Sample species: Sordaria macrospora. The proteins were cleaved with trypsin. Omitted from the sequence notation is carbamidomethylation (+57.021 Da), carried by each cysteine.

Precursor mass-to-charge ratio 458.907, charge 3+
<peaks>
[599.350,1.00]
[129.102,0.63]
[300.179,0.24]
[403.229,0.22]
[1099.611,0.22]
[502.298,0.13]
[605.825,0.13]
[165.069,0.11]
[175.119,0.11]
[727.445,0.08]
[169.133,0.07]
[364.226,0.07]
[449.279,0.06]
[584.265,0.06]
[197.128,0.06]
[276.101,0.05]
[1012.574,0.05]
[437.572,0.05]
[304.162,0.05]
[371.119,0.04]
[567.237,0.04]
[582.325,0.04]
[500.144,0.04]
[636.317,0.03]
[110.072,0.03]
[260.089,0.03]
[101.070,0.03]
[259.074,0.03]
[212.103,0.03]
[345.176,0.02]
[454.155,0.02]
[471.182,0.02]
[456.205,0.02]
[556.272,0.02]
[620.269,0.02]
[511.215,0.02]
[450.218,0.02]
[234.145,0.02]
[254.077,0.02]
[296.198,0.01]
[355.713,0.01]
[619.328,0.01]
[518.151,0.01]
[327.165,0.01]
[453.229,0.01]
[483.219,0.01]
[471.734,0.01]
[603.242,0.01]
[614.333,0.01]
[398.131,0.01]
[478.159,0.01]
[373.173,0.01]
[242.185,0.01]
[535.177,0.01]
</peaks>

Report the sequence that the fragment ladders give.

The neutral mass is 1373.699 Da for the 3+ precursor at m/z 458.907.

y series, read from the C-terminus, beginning at water plus a proton (19.018):
y1 175.119: +156.101 = R
y2 304.162: +129.043 = E
y3 403.229: +99.067 = V
y4 502.298: +99.069 = V
y5 599.350: +97.052 = P
y6 727.445: +128.095 = K
y(n) 1012.574: +285.129 = a gap that could be E + R, or V + W
y(n) 1099.611: +87.037 = S
MH+ - last y ion: 275.10 = a gap that could be M(+15.99) + Q

b series, reading in from the N-terminus, initial value a proton (1.007):
b2 276.101: +275.094 = a gap that could be M(+15.99) + Q
b4 478.159: +202.058 = a gap that could be A + M, or D + S
b5 535.177: +57.018 = G

b 478.159 plus y 1012.574 differs from the neutral mass plus two protons by 115.02 = D
b 535.177 plus y 727.445 differs from the neutral mass plus two protons by 113.09 = L/I

Putting the steps together: [275.094]SDGLKPVVER. This is not a full sequence. Each L may be isoleucine.

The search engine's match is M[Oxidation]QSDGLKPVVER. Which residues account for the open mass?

Gap 275.094 -> M[Oxidation]Q (275.094)
The peptide's calculated mass is 1373.697 Da.

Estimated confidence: 99%
Peaks accounted for:
101.070: Q immonium
169.133: int. PV-CO
175.119: y1
197.128: int. PV
212.103: b2-CH4SO
242.185: int. LK
259.074: b2-NH3
260.089: int. SDG
276.101: b2
296.198: int. PVV
300.179: y5 2+
304.162: y2
355.713: y6-NH3 2+
364.226: y6 2+
373.173: int. SDGL
403.229: y3
437.572: parent-CH4SO 3+
449.279: y8 2+
453.229: parent-NH3 3+
471.182: b5-CH4SO
478.159: b4
502.298: y4
518.151: b5-NH3
535.177: b5
582.325: y5-NH3
584.265: b6-CH4SO
599.350: y5
605.825: y11-NH3 2+
614.333: y11 2+
727.445: y6
1012.574: y9
1099.611: y10